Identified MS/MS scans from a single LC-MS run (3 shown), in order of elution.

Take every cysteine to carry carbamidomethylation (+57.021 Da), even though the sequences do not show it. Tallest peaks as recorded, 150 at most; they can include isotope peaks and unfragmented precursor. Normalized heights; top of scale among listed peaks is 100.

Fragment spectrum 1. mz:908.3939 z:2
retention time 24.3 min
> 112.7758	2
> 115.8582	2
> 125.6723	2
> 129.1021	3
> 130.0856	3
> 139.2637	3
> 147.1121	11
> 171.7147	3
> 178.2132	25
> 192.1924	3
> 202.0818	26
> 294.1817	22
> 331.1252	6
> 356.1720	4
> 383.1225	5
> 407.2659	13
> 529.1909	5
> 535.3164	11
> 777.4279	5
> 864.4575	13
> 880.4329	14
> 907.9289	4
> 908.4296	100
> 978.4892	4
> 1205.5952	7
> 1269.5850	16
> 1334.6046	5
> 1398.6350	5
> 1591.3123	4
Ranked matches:
1) SNESEGSM[+15.9949]NSNQQLFK	99%
Peak annotations: 147.1121 y1 +K, 294.1817 y2 +F, 407.2659 y3 +L, 535.3164 y4 +Q, 777.4279 y6 +NQ, 864.4575 y7 +S, 978.4892 y8 +N, 1269.5850 y11 +GSM[+15.9949], 1398.6350 y12 +E, 202.0818 b2 +SN, 331.1252 b3 +E, 129.1021 y1-18, 130.0856 y1-17, 1205.5952 y11-64, 529.1909 b5-18

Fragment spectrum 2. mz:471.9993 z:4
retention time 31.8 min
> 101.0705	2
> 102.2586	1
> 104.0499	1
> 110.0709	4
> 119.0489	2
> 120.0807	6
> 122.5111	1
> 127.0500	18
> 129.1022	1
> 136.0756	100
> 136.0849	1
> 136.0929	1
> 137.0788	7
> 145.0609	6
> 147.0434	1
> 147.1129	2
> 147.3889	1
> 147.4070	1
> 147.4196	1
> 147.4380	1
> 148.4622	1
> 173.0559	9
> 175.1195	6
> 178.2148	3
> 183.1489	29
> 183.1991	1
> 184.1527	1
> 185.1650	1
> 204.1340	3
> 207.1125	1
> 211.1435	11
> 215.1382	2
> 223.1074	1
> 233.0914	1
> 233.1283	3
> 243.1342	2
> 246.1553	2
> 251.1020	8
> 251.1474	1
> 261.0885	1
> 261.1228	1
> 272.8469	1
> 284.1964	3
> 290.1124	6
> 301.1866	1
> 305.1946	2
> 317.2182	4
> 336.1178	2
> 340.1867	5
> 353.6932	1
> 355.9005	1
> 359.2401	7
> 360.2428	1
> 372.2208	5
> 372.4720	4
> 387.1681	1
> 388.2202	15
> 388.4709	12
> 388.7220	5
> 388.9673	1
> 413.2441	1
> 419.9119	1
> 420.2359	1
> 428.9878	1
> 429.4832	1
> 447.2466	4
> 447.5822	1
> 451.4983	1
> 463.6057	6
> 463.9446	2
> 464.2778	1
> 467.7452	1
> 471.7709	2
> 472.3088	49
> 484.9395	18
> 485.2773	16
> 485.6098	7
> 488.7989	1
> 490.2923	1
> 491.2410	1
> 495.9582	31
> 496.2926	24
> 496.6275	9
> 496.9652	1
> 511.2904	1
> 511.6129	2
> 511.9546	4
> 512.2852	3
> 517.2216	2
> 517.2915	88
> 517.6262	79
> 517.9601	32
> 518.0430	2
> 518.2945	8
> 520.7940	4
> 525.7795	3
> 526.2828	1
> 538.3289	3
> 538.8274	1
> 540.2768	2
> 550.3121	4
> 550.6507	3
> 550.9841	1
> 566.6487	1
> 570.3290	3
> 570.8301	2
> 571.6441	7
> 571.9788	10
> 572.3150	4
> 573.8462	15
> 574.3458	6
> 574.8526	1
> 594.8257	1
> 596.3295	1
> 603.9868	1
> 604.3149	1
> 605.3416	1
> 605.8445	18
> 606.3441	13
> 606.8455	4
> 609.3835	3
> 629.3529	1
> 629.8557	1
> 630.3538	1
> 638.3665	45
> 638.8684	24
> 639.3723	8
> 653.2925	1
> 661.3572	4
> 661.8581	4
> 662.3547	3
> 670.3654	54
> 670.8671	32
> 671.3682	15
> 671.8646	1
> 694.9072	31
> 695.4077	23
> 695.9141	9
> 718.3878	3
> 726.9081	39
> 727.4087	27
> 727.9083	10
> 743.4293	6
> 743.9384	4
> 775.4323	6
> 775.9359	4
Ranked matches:
1) GDYPLEAVRM[+15.9949]QHLIAR	99%
Peak annotations: 175.1195 y1 +R, 246.1553 y2 +A, 359.2401 y3 +I, 609.3835 y5 +HL, 305.1946 y5^2, 520.7940 y8^2 +RM[+15.9949]Q, 570.3290 y9^2 +V, 605.8445 y10^2 +A, 670.3654 y11^2 +E, 447.2466 y11^3, 726.9081 y12^2 +L, 484.9395 y12^3, 775.4323 y13^2 +P, 517.2915 y13^3, 388.2202 y13^4, 571.6441 y14^3 +Y, 428.9878 y14^4, 173.0559 b2 +GD, 336.1178 b3 +Y, 488.7989 y8-64^2, 538.3289 y9-64^2, 573.8462 y10-64^2, 638.3665 y11-64^2, 661.3572 y11-18^2, 694.9072 y12-64^2, 718.3878 y12-17^2, 743.4293 y13-64^2, 145.0609 a2, 467.7452 precursor-17^4, 183.1489 internal PL-28, 211.1435 internal PL, 215.1382 internal LE-28, 233.1283 internal YP-28, 243.1342 internal LE, 251.1474 internal HL, 261.1228 internal YP, 340.1867 internal PLE, 413.2441 internal LEAV, 101.0705 immonium Q, 110.0709 immonium H, 136.0756 immonium Y, 137.0788 immonium Y M+1, 184.1527 internal PL-28 M+1, 360.2428 y3 M+1, 388.4709 y13^4 M+1, 388.7220 y13^4 M+2, 388.9673 y13^4 M+3, 447.5822 y11^3 M+1, 485.2773 y12^3 M+1, 485.6098 y12^3 M+2, 517.6262 y13^3 M+1, 517.9601 y13^3 M+2, 518.2945 y13^3 M+3, 538.8274 y9-64^2 M+1, 570.8301 y9^2 M+1, 571.9788 y14^3 M+1, 572.3150 y14^3 M+2, 574.3458 y10-64^2 M+1, 574.8526 y10-64^2 M+2, 606.3441 y10^2 M+1, 606.8455 y10^2 M+2, 638.8684 y11-64^2 M+1, 639.3723 y11-64^2 M+2, 661.8581 y11-18^2 M+1, 662.3547 y11-18^2 M+2, 670.8671 y11^2 M+1, 671.3682 y11^2 M+2, 671.8646 y11^2 M+3, 695.4077 y12-64^2 M+1, 695.9141 y12-64^2 M+2, 727.4087 y12^2 M+1, 727.9083 y12^2 M+2, 743.9384 y13-64^2 M+1, 775.9359 y13^2 M+1

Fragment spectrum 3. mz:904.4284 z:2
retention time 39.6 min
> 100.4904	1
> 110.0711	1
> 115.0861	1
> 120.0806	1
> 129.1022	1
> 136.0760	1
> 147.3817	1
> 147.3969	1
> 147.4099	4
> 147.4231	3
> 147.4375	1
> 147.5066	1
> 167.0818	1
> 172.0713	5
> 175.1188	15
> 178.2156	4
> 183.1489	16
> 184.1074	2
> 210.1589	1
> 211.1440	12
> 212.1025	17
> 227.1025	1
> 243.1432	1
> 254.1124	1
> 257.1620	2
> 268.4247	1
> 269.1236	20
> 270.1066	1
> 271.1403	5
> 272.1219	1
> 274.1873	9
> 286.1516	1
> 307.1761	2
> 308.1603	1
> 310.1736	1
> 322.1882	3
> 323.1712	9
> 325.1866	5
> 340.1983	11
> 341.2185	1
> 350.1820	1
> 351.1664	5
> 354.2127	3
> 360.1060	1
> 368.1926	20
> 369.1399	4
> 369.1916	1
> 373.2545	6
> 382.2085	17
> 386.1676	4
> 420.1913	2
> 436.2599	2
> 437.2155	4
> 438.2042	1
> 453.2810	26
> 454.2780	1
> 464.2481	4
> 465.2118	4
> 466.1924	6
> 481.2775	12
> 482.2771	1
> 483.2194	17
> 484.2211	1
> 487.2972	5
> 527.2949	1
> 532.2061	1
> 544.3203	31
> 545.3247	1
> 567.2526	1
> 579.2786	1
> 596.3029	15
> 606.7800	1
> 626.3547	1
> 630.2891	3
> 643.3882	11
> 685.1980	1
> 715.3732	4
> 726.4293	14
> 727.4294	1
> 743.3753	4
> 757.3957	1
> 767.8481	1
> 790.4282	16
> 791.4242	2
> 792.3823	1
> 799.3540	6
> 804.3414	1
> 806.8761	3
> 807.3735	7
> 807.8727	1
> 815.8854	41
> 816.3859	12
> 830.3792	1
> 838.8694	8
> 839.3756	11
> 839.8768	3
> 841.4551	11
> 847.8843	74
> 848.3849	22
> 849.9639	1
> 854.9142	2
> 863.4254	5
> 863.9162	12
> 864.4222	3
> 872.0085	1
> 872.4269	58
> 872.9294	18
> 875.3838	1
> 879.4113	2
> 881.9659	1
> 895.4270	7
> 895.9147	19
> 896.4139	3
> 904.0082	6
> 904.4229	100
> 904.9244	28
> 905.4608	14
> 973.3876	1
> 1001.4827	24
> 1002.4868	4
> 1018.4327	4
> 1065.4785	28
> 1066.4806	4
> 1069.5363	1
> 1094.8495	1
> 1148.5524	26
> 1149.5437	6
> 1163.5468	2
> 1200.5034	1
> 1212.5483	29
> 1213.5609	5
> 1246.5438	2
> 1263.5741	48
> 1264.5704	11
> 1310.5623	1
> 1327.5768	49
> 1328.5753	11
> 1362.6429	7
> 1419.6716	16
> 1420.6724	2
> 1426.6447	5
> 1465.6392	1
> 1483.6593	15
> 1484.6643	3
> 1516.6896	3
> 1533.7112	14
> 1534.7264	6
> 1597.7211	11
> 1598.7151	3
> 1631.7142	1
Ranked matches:
1) LPNGVDFCDM[+15.9949]VGNVVR	99%
Peak annotations: 175.1188 y1 +R, 274.1873 y2 +V, 373.2545 y3 +V, 487.2972 y4 +N, 544.3203 y5 +G, 643.3882 y6 +V, 790.4282 y7 +M[+15.9949], 1065.4785 y9 +CD, 1212.5483 y10 +F, 606.7800 y10^2, 1327.5768 y11 +D, 1426.6447 y12 +V, 1483.6593 y13 +G, 1597.7211 y14 +N, 799.3540 y14^2, 847.8843 y15^2 +P, 211.1440 b2 +LP, 325.1866 b3 +N, 382.2085 b4 +G, 481.2775 b5 +V, 596.3029 b6 +D, 743.3753 b7 +F, 1018.4327 b9 +CD, 257.1620 y2-17, 527.2949 y5-17, 726.4293 y7-64, 841.4551 y8-64, 1001.4827 y9-64, 1148.5524 y10-64, 1263.5741 y11-64, 1362.6429 y12-64, 1419.6716 y13-64, 1533.7112 y14-64, 815.8854 y15-64^2, 839.3756 y15-17^2, 307.1761 b3-18, 308.1603 b3-17, 464.2481 b5-17, 579.2786 b6-17, 183.1489 a2, 354.2127 a4, 453.2810 a5, 715.3732 a7, 872.4269 precursor-64^2, 895.4270 precursor-18^2, 895.9147 precursor-17^2, 904.4229 precursor^2, 172.0713 internal NG, 184.1074 internal PN-28, 212.1025 internal PN, 269.1236 internal PNG, 271.1403 internal NGV, 272.1219 internal GVD, 368.1926 internal PNGV, 386.1676 internal NGVD, 483.2194 internal PNGVD, 630.2891 internal PNGVDF, 120.0806 immonium F, 369.1916 internal PNGV M+1, 454.2780 a5 M+1, 482.2771 b5 M+1, 484.2211 internal PNGVD M+1, 545.3247 y5 M+1, 727.4294 y7-64 M+1, 791.4242 y7 M+1, 816.3859 y15-64^2 M+1, 839.8768 y15-17^2 M+1, 848.3849 y15^2 M+1, 872.9294 precursor-64^2 M+1, 896.4139 precursor-17^2 M+1, 904.9244 precursor^2 M+1, 1002.4868 y9-64 M+1, 1066.4806 y9 M+1, 1149.5437 y10-64 M+1, 1213.5609 y10 M+1, 1264.5704 y11-64 M+1, 1328.5753 y11 M+1, 1420.6724 y13-64 M+1, 1484.6643 y13 M+1, 1534.7264 y14-64 M+1, 1598.7151 y14 M+1

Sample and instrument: Sample conditions: run type: standard; material: synthetic tryptic peptide pool. The peptide ions were fragmented by HCD; the mass spectrometer was Orbitrap Fusion ETD. These are synthetic peptides, not a digest.